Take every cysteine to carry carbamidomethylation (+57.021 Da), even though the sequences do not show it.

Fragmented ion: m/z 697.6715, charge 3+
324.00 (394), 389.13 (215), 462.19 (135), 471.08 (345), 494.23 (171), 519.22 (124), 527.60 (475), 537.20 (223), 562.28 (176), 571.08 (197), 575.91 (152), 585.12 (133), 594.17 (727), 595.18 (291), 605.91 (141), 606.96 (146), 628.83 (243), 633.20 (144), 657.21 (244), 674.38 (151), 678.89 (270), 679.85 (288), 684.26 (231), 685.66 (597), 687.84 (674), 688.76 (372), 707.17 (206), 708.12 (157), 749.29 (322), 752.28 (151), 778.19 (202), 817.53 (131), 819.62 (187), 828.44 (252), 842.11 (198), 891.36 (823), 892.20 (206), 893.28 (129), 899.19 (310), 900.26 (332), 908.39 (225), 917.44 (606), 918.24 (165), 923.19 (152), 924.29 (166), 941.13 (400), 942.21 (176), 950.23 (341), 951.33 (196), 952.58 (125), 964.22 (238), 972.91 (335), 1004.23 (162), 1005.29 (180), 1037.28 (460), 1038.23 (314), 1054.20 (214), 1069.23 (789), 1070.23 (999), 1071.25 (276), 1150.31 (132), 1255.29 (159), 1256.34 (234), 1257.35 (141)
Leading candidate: EQPNDGSNVLSGDALGNLYK
Probability: 0.99
Modifications: none; Monoisotopic mass: 2089.9916 Da; Error: +0.5 ppm; Matched intensity: 42%; Bonds covered: 11 of 19; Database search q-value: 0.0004; From protein: phosphopyruvate hydratase (KP509_08G051400, A0A8T2UCE3); Residues: 323-342; Species: Ceratopteris richardii; Order taken from the database: E1-Q2, P3-N8, G12-D13, N17-L18
Ion assignments:
527.60	b10++
537.20	y4
562.28	b11-H2O++
571.08	b11++
575.91	y11++
594.17	y5
595.18	y5 13C
657.21	b13++
707.17	y6
749.29	b15++
778.19	y7
842.11	b8
891.36	b18++
917.44	y18++
923.19	b9-H2O
941.13	b9
942.21	b9 13C
950.23	y9
951.33	y9 13C
972.91	b19++
1037.28	y10
1038.23	y10 13C
1054.20	b10
1150.31	y11

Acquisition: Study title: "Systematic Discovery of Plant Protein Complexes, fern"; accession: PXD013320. Sample from Ceratopteris richardii. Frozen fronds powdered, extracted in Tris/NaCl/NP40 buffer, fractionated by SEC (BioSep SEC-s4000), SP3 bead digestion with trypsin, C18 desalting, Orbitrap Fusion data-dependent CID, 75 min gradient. The sample was digested using trypsin. Instrument used: Orbitrap Fusion. Fragment m/z values are accurate only to about 0.5.